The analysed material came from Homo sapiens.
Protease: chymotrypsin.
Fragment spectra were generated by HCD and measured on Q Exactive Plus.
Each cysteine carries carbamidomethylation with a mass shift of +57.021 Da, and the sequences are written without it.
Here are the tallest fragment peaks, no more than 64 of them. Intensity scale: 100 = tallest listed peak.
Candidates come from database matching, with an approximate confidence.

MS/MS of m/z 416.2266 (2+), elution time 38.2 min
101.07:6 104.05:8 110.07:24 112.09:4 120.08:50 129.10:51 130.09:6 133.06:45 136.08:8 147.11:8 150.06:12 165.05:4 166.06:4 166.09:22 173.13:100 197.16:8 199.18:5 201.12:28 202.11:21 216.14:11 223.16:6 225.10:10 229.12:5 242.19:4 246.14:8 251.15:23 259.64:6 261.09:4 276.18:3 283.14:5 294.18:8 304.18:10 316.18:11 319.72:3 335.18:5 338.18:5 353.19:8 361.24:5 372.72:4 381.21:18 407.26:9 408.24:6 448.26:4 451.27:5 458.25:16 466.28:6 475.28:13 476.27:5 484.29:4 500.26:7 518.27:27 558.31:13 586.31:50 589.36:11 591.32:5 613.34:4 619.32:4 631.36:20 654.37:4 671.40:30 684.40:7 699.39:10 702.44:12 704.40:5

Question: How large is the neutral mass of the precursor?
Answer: Applying (m/z − 1.00728) × 2 yields 830.439 Da.

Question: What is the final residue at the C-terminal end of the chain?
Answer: N = asparagine.

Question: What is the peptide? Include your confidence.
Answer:
* RFPGQLN | 0.95

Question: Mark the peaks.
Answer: 133.06 y1, 246.14 y2, 304.18 b2, 458.25 b4, 586.31 b5, 699.39 b6, 229.12 y2-NH3, 276.18 a2, 558.31 a5, 671.40 a6, 283.14 PGQ internal, 101.07 imm. Q, 112.09 imm. R-NH3, 120.08 imm. F

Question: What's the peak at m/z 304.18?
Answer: m/z: 304.18 | Ion: b2 | Description: the first 2 residues (RF), charge 1+

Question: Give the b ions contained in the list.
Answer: b2, b4, b5 and b6.

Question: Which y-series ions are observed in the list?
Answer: y1 and y2.

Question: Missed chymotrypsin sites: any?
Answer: Cleavage did not occur after L6; the total is 1.